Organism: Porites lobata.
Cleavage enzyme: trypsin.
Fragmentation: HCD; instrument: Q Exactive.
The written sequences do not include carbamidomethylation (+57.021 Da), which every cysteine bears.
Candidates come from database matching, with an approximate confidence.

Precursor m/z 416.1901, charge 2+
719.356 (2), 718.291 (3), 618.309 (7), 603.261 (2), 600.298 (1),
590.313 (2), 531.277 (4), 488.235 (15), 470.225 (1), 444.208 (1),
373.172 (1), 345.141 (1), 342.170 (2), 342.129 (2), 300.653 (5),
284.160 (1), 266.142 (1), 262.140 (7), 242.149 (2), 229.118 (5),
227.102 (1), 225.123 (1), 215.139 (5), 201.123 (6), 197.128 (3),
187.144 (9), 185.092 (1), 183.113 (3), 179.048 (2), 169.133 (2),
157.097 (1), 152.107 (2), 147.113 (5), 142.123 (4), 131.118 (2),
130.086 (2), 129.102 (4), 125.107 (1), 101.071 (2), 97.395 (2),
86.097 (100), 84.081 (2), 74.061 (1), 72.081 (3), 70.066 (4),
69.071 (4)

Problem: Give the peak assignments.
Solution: imm(L/I) (86.097), y4 (488.235), y2 (262.140), a2 (201.123), y1 (147.113), b2 (229.118), y1-H2O (129.102), imm(P) (70.066), y6 (718.291), imm(K-NH3) (84.081), y5 (603.261), y1-NH3 (130.086), int DPE (342.129), int PE (227.102), y4-H2O (470.225), y3-H2O (373.172)

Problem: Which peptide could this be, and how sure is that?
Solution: IDDPEDK (0.98)